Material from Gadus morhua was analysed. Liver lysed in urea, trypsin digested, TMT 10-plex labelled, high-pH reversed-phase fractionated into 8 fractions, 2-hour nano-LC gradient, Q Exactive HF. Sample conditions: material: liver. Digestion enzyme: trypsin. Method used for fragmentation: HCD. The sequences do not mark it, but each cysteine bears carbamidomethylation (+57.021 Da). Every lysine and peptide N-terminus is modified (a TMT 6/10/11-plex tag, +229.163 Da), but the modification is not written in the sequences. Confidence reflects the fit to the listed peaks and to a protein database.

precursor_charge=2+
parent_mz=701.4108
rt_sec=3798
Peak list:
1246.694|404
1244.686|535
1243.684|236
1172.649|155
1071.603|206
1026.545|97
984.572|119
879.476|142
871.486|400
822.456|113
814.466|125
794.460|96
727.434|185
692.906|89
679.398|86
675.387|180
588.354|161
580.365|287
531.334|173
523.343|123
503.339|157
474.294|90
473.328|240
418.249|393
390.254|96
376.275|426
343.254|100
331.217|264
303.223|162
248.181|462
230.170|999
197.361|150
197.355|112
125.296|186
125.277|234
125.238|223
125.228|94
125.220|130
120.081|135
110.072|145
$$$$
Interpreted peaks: 376.275 is y1, 523.343 is y2, 580.365 is y3, 727.434 is y4, 814.466 is y5, 871.486 is y6, 984.572 is y7, 1071.603 is y8, 331.217 is b1, 418.249 is b2, 531.334 is b3, 588.354 is b4, 675.387 is b5, 822.456 is b6, 879.476 is b7, 1026.545 is b8, 303.223 is a1, 390.254 is a2, 503.339 is a3, 794.460 is a6, 120.081 is Imm-F, 230.170 is cleaved tag
Peptide matches:
#1 TSIGSFGFK - 99%
Monoisotopic mass: 1400.8069 Da; Error: +0.1 ppm; Intensity explained: 58%; Measured neutral mass: 1400.807 Da; Residues the ladder does not order: none